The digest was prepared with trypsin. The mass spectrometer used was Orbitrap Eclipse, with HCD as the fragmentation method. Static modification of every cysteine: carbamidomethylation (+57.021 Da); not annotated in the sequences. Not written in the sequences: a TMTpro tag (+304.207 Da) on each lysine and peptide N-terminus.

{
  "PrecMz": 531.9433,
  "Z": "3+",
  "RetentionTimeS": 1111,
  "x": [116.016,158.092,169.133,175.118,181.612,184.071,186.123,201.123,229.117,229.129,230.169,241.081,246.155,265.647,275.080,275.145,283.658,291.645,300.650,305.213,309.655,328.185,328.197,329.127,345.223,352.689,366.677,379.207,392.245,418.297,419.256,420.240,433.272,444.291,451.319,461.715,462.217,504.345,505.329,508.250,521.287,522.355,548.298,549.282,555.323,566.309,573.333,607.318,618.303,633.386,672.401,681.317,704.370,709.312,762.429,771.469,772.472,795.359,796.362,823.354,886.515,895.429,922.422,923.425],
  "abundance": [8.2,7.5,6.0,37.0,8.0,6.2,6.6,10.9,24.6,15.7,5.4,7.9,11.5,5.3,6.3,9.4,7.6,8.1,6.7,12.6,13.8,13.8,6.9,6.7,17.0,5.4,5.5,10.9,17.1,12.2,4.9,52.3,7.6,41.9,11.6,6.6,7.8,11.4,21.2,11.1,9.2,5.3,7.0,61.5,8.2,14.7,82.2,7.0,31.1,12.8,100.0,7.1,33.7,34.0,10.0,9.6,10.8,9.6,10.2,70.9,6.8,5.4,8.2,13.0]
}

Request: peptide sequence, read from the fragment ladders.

The precursor at m/z 531.9433 with charge 3+ has a neutral mass of 1592.808 Da.

We read the y series from the C-terminus, starting from water plus a proton (19.018):
y1 175.118: +156.100 = R
y2 246.155: +71.037 = A
y3 345.223: +99.068 = V
y4 444.291: +99.068 = V
y5 573.333: +129.042 = E
y6 672.401: +99.068 = V
y7 771.469: +99.068 = V
The last y ion falls 822.35 short of MH+, which corresponds to a stretch of undetermined residues

b ladder as read from the N-terminus, with a proton (1.007) as the base:
b1 420.240: +419.233 = D with the terminal +304.21
b2 549.282: +129.042 = E
b3 709.312: +160.030 = C(+57.02)
b4 823.354: +114.042 = N
b5 922.422: +99.068 = V

The peptide comes out as DECNVVEVVAR, calculated mass 1592.815 Da.

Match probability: 99%
Annotated peaks:
y1-NH3 158.092
y1 175.118
internal VE-CO 201.123
internal VE 229.117
y2-NH3 229.129
y2 246.155
internal CN 275.080
whole tag 305.213
internal VVE 328.185
y3-NH3 328.197
y3 345.223
a1 392.245
b1 420.240
y4 444.291
a2 521.287
b2 549.282
y5-H2O 555.323
y5 573.333
y6 672.401
a3 681.317
b3 709.312
y7 771.469
a4 795.359
b4 823.354
b5 922.422